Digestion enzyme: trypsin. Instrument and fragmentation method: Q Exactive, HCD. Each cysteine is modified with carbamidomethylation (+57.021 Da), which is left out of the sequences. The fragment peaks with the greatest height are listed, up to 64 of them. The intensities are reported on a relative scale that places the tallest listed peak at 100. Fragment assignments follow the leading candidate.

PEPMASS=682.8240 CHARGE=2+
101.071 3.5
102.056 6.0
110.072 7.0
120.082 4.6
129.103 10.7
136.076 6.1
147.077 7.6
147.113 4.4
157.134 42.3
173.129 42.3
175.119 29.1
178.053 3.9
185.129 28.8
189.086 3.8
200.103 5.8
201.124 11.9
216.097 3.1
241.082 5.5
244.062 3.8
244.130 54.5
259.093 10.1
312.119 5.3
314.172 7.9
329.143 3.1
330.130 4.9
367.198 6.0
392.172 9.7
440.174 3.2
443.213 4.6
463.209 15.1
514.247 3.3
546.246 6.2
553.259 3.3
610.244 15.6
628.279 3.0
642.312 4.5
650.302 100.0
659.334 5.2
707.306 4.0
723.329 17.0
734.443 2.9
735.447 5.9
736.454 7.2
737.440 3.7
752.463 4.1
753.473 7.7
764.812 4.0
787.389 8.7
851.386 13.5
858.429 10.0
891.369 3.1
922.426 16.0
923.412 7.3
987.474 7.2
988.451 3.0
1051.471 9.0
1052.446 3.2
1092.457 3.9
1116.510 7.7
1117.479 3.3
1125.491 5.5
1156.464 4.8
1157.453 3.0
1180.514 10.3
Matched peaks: y1 +R 175.119, y3 +GC 392.172, y4 +A 463.209, y5 +M(+15.99) 610.244, y6 +L 723.329, y7 +Q 851.386, y8 +A 922.426, y9 +E 1051.471, y10 +E 1180.514, b2 +AI 185.129, b3 +E 314.172, b4 +E 443.213, b5 +A 514.247, b6 +Q 642.312, y5-CH4SO 546.246, y6-CH4SO 659.334, y7-CH4SO 787.389, y8-CH4SO 858.429, y9-CH4SO 987.474, y10-CH4SO 1116.510, a2 157.134, int(EEA-H2O) 312.119, int(EEA) 330.130, Q immonium 101.071, E immonium 102.056
Call: AIEEAQLM(+15.99)AGCR - secure, 99%
Molecular formula: C54H93N17O20S2
Precursor error: +8.1 ppm
Backbone bonds with an ion: 9 of 11